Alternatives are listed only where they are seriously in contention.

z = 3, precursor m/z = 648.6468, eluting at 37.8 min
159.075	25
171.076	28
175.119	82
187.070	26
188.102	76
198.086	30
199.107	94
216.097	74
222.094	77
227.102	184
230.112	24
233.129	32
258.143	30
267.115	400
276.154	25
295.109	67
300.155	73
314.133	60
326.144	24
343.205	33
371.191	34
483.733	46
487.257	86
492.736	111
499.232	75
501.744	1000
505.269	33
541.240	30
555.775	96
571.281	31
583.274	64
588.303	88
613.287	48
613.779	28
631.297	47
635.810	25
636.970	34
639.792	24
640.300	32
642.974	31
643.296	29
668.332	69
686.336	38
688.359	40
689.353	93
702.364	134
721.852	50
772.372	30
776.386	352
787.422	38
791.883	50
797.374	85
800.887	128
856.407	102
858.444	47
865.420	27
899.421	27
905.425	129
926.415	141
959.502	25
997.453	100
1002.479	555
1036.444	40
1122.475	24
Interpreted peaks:
| m/z | ion |
|---|---|
| 276.154 | y2 |
| 702.364 | y6 |
| 858.444 | y8 |
| 959.502 | y9 |
| 635.810 | y12++ |
| 686.336 | y13++ |
| 721.852 | y14++ |
| 772.372 | y15++ |
| 800.887 | y16++ |
| 216.097 | b2 |
| 899.421 | b18++ |
| 258.143 | y2-H2O |
| 791.883 | y16-H2O++ |
| 856.407 | y17-NH3++ |
| 198.086 | b2-H2O |
| 326.144 | b3-H2O |
| 188.102 | a2 |
| 642.974 | parent-NH3+++ |
Matches:
* NTQGTATSSHTGVPTDIEK - almost certain, 99%
PTMs: none | Calculated mass: 1942.9232 Da | Mass error: -2.4 ppm | Share of listed intensity explained: 16% | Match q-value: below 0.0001

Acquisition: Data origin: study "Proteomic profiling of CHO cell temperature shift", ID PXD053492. organism=Cricetulus griseus. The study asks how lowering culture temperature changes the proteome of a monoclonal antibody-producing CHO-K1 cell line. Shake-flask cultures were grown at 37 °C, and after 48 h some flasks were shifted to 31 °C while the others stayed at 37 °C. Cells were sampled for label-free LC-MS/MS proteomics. Sample conditions: strain: CHO-K1 (monoclonal antibody producing); material: cells; medium: SFM-II; treatment: temperature shift to 31 °C. Protein digestion was performed with trypsin. The instrument in this experiment was Orbitrap Eclipse; ions were fragmented by HCD.